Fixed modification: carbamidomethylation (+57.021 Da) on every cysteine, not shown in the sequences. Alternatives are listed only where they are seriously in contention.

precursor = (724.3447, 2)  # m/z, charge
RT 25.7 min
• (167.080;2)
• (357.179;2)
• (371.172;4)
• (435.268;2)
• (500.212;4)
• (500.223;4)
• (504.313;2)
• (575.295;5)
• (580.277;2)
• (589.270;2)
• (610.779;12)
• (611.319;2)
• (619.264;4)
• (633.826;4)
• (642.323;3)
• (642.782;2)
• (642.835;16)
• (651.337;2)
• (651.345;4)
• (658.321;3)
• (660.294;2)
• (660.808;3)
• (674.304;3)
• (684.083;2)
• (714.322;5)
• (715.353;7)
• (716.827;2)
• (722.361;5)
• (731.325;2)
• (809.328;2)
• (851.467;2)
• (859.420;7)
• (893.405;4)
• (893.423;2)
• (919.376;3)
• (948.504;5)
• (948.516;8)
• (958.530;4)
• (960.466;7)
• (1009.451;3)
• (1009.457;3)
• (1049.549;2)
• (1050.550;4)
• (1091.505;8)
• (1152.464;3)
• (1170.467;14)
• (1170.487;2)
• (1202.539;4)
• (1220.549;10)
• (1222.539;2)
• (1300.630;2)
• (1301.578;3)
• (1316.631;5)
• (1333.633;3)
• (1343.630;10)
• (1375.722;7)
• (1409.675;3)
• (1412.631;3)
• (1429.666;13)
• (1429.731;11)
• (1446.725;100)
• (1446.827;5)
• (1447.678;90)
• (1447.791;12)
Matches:
1. NIEMTHFYQHK	confident
Chemical formula: C65H94N18O18S | Matched intensity: 34% | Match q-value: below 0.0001 | From protein: Pyruvate kinase (pyk, A0A3M7L7T1) | Location: 338-348 | Organism: Chryseobacterium nematophagum | Order taken from the database: Y8-H10
Peaks accounted for: [(1447.678, "prec"), (610.779, "y9(2+)"), (1220.549, "y9"), (1091.505, "y8"), (859.420, "y6"), (960.466, "y7"), (575.295, "y4"), (722.361, "y5"), (1202.539, "y9-18"), (658.321, "y10-18(2+)"), (1333.633, "y10"), (1301.578, "b10"), (642.782, "b10-17(2+)"), (589.270, "b5"), (357.179, "b3")]

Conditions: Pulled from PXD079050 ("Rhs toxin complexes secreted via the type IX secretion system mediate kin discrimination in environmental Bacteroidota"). The sample was sourced from Chryseobacterium nematophagum. The study asks how Rhs toxin complexes (RtnA, RtnB, RtnC) of Chryseobacterium nematophagum are secreted and whether secretion depends on the type IX secretion system. Culture supernatant proteins (secretomes) from wild type and a T9SS mutant were compared by label-free proteomics, three replicates each. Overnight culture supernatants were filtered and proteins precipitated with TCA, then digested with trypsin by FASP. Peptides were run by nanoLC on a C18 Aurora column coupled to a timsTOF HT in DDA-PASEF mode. Experimental condition: material: culture supernatant (secreted proteins); time: overnight culture; extract: TCA precipitation. The digest was prepared with trypsin. Instrument used: timsTOF HT.